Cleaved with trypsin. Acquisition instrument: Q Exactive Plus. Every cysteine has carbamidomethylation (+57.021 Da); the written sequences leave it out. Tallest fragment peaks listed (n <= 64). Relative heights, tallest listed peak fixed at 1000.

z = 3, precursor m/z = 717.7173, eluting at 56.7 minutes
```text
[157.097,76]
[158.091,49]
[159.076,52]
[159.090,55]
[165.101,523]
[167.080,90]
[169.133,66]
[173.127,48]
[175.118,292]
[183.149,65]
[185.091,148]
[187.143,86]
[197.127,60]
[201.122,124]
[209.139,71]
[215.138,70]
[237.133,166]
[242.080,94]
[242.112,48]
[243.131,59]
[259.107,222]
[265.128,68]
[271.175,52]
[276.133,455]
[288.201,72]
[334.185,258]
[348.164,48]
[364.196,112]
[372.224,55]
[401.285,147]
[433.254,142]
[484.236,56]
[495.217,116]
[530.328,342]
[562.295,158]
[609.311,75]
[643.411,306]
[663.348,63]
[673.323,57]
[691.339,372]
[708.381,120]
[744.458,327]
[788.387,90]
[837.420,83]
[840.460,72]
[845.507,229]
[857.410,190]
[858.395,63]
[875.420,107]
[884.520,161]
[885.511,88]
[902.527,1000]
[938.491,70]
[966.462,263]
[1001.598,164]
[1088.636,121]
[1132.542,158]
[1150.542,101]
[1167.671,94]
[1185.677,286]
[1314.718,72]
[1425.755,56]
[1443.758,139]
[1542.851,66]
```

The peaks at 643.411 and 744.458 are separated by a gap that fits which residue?
Measured gap 101.047 versus residue mass 101.048: a match to threonine (T).

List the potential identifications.
FQPVHVEEPSVGTTIEILR - 99%

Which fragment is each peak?
VG internal: 157.097
y1-NH3+: 158.091
GT internal: 159.076
PS-H2O internal: 167.080
PV-CO internal: 169.133
y1+: 175.118
PS internal: 185.091
TI-CO internal: 187.143
PV internal: 197.127
VH-CO internal: 209.139
TI internal: 215.138
VH internal: 237.133
IE internal: 243.131
b2-NH3+: 259.107
y2-NH3+: 271.175
b2+: 276.133
y2+: 288.201
PVH internal: 334.185
y3+: 401.285
PVHV internal: 433.254
HVEE internal: 495.217
y4+: 530.328
PVHVE internal: 562.295
b5+: 609.311
y5+: 643.411
PVHVEE internal: 691.339
b6+: 708.381
y6+: 744.458
b7+: 837.420
y7+: 845.507
y8-H2O+: 884.520
y8+: 902.527
b8+: 966.462
y9+: 1001.598
y10+: 1088.636
b10-H2O+: 1132.542
b10+: 1150.542
y11-H2O+: 1167.671
y11+: 1185.677
y12+: 1314.718
y13-H2O+: 1425.755
y13+: 1443.758

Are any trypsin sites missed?
There are none.

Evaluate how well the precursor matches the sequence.
Calculation gives m/z 717.7197, hence an error of -3.3 ppm.

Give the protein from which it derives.
ATP-dependent clp protease ATP-binding subunit (clpC, A0A6B9XNB8), residues 344 to 362.

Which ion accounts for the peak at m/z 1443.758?
m/z 1443.758 is assigned as y13+, that is, the last 13 residues (EEPSVGTTIEILR), charge 1+.